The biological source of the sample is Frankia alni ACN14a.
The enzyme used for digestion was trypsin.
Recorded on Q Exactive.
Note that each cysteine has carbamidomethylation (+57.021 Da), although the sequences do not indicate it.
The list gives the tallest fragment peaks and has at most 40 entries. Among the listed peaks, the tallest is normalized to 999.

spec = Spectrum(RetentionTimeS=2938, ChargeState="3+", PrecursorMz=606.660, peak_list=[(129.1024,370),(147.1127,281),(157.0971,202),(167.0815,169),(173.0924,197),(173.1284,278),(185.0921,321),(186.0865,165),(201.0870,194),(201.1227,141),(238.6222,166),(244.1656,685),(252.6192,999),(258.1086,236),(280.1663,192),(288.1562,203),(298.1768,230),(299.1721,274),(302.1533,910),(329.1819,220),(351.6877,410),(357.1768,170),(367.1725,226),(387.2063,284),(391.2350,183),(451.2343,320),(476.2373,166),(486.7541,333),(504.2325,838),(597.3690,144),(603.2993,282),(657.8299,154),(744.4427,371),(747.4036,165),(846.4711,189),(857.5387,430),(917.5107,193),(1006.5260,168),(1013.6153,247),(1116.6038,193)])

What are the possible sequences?
* HSAAHVVAQAVQDLFPK - 0.99

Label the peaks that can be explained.
- 252.6192: b5²⁺
- 302.1533: b6²⁺
- 504.2325: b5
- 244.1656: y2
- 351.6877: b7²⁺
- 129.1024: y1-H2O
- 486.7541: b10²⁺
- 451.2343: b9²⁺
- 387.2063: b8²⁺
- 603.2993: b6
- 147.1127: y1
- 299.1721: int VAQ
- 367.1725: b4
- 917.5107: y8
- 1116.6038: y10
- 846.4711: y7
- 391.2350: y3
- 357.1768: int QDL
- 476.2373: a5
- 747.4036: y6
- 657.8299: b13²⁺

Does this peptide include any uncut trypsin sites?
None were missed.